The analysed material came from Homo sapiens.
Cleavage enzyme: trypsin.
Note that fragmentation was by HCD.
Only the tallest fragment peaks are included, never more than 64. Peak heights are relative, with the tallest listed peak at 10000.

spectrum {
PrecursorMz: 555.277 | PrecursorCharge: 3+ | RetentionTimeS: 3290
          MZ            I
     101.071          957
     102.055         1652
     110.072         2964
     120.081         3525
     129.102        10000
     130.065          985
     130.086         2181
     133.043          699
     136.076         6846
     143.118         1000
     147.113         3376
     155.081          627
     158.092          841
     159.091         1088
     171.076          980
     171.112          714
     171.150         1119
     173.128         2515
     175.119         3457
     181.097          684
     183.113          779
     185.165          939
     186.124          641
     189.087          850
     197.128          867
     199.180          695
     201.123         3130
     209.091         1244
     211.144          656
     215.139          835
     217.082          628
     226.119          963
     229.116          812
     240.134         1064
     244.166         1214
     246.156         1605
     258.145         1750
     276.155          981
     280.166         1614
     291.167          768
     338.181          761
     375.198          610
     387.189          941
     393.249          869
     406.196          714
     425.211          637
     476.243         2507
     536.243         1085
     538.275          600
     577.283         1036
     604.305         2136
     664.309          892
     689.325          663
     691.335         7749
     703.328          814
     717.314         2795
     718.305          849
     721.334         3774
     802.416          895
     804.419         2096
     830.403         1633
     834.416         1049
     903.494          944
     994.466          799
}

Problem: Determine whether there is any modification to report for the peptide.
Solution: Yes. On the peptide: cyclisation to pyroglutamate on the N-terminus.

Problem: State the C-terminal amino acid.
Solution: Lysine, symbol K.

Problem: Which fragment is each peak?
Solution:
- imm Q, 101.071
- imm E, 102.055
- y1-H2O, 129.102
- y1-NH3, 130.086
- imm Y, 136.076
- y1, 147.113
- a2, 155.081
- y2-H2O, 258.145
- y2, 276.155
- y3-H2O, 387.189
- EYL internal, 406.196
- b4, 425.211
- b5-H2O, 536.243
- y5, 577.283
- y6, 664.309
- a6, 689.325
- y7-H2O, 703.328
- b6, 717.314
- y7, 721.334
- b7, 830.403
- y8, 834.416

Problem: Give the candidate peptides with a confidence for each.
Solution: [Gln->pyro-Glu]-QANKEYLLGSTAEEK - near certain, 99%